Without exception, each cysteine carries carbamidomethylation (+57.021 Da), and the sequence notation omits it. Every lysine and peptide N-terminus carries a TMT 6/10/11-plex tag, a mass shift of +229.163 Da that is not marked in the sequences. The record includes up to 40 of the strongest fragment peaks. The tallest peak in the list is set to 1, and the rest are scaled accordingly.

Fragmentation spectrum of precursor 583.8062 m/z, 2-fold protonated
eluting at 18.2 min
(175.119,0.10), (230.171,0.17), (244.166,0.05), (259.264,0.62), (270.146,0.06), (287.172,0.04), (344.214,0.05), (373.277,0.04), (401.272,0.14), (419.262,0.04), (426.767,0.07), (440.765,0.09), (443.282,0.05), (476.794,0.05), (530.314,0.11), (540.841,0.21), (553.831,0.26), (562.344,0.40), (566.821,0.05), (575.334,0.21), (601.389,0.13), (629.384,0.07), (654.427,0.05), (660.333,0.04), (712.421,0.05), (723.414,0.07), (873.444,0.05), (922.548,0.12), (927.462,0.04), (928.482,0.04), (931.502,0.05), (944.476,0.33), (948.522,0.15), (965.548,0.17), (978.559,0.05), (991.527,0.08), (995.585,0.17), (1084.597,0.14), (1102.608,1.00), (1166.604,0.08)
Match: NVSVM[+15.9949]SER
Estimated confidence: 90%
Modified residues: oxidation on M5 | Monoisotopic mass: 1165.5964 Da | Mass error: +1.2 ppm | Explained intensity: 15% | Bond coverage: 5 of 7 | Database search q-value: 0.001 | Taxon: Bacillus subtilis | Order taken from the database: M5-E7
Annotation: 175.119: y1+; 230.171: cleaved tag; 344.214: b1+; 443.282: b2+; 530.314: b3+; 601.389: a4+; 629.384: b4+; 660.333: y6-CH4SO+; 712.421: b5-CH4SO+; 1166.604: precursor+

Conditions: The sample is from Bacillus subtilis PY79. Sample conditions: strain: PY79; material: mature spores; extract: high pH reversed-phase peptide fraction; fraction: 2. Proteins were subjected to digestion with trypsin. MS/MS acquired on Orbitrap Fusion.